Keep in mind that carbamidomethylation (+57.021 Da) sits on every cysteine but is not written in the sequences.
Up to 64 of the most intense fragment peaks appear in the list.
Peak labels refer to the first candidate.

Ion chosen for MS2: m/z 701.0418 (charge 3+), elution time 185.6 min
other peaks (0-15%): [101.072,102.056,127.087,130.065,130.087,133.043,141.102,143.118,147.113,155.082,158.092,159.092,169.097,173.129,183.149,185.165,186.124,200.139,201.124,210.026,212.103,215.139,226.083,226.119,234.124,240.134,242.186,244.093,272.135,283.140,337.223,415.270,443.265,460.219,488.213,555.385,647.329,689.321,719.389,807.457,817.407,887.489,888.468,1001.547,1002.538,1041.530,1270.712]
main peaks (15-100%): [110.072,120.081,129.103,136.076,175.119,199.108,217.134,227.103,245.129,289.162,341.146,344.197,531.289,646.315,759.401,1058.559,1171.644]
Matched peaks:
| m/z | ion |
|---|---|
| 102.06 | immonium E |
| 120.08 | immonium F |
| 158.09 | y1-NH3 |
| 175.12 | y1 |
| 199.11 | a2 |
| 217.13 | internal-FP-CO |
| 226.08 | internal-EN-H2O |
| 227.10 | b2 |
| 242.19 | internal-KI |
| 244.09 | internal-EN |
| 245.13 | internal-FP |
| 272.14 | y2-NH3 |
| 289.16 | y2 |
| 341.15 | b3 |
| 344.20 | internal-PFV |
| 443.27 | internal-PFVV |
| 460.22 | a4 |
| 488.21 | b4 |
| 531.29 | y4 |
| 646.32 | y5 |
| 759.40 | y6 |
| 807.46 | y14²⁺ |
| 887.49 | y7 |
| 1001.55 | y8 |
| 1002.54 | y17²⁺ |
| 1041.53 | y9-NH3 |
| 1058.56 | y9 |
| 1171.64 | y10 |
| 1270.71 | y11 |
Best candidate: PENFPFVVLGNKIDLENR [very strong]
Calculated mass: 2100.1004 Da | Intensity explained: 55% | From protein: Ras-related protein Rab-7a (RAB7A, P51149) | Species: Homo sapiens | Order not shown by the fragments: P5-V7, L15-E16

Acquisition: The sample analysed here came from Homo sapiens. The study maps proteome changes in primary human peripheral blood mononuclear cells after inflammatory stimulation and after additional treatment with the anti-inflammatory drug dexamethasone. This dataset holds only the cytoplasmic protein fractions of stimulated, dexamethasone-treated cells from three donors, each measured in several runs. How were the ions fragmented? By HCD.